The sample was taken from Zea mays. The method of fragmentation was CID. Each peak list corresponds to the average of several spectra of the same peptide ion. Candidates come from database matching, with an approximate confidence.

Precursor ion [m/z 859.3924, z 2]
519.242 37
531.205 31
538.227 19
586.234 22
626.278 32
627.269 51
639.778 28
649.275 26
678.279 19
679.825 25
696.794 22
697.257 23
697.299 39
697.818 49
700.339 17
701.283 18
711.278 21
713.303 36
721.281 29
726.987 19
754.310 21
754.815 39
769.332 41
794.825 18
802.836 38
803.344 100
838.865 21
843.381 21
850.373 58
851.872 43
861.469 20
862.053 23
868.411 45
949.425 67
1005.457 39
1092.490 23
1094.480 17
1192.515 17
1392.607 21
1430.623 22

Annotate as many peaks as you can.
949.425 (b10), 850.373 (b9), 868.411 (y7), 769.332 (y6), 1005.457 (y8), 802.836 (y15^2+), 519.242 (y4), 713.303 (b8), 626.278 (b7), 639.778 (y11^2+), 1092.490 (y9), 696.794 (y13^2+), 1392.607 (y13), 754.310 (y14^2+), 538.227 (y9-NH3^2+)

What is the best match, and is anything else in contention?
#1 LPDGGADSHVSYTQDR	very strong

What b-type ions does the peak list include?
b7, b8, b9 and b10.

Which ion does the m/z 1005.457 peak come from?
m/z 1005.457 is identified as y8, representing the last 8 residues (HVSYTQDR), charge 1+.

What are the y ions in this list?
y4, y6, y7, y8, y9, y11, y13, y14 and y15.